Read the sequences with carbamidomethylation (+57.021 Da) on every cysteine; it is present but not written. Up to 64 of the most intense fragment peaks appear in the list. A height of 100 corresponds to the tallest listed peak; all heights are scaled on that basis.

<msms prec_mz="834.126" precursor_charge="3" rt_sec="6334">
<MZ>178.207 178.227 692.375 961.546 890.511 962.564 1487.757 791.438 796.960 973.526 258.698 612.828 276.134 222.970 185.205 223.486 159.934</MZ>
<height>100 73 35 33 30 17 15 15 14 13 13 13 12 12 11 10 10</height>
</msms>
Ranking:
- ELK[GG]DAGAGLLAAAMIAVVPGYISR: 0.60
Peak annotations: 692.38: y6, 961.55: y9, 890.51: y8, 791.44: y7, 973.53: b20-NH3++, 612.83: b12++

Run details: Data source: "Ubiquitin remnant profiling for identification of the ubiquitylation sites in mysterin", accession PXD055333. Sample from Homo sapiens. Experimental condition: strain: HEK293T; material: cells; genotype: mysterin RING finger mutant (H4014N) overexpression; extract: K-ε-GG ubiquitin remnant peptide enrichment. The sample was digested using trypsin. Instrument used: Orbitrap Fusion Lumos. Fragmentation used: HCD.